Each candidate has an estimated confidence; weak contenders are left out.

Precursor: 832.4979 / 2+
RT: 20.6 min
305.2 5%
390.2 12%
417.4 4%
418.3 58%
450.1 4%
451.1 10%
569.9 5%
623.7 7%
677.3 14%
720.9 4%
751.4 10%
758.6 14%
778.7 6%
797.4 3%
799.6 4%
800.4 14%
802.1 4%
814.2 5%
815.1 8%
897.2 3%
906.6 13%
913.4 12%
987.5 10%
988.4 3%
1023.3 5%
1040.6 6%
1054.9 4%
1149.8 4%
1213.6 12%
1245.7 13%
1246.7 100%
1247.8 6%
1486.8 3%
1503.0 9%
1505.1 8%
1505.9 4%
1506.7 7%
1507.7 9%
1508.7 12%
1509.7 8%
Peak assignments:
y1+	451.1
y3+	677.3
y5+	906.6
y7+	1149.8
y8+	1246.7
y8++	623.7
b1+	418.3
b4+	758.6
b6+	987.5
b8+	1213.6
a1+	390.2
b6+ isotope	988.4
y8+ isotope	1247.8
Peptide call: (+304.21)-IPQDNDLIK(+304.21)
How sure: 95%
Modifications: an iTRAQ 8-plex tag on the N-terminus and an iTRAQ 8-plex tag on K9
Formula: C60[13C]14H126N18[15N]2O22
Precursor error: +2.8 ppm
Backbone bonds with an ion: 5 of 8
Protein: Exportin-1 (CRM1, P30822)
Protein positions: 264-272
Organism: Saccharomyces cerevisiae
Neutral mass: 1662.981 Da
Order not fixed by the main ion series: Q3-D4, N5-D6

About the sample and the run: The sample material stems from Saccharomyces cerevisiae. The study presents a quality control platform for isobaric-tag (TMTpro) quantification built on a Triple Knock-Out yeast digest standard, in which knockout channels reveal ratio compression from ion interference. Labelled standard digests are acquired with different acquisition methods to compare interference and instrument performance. The protein sample was treated with trypsin for digestion. Fragmentation used: CID. Fragment masses are of low resolution, good to about 0.5 m/z.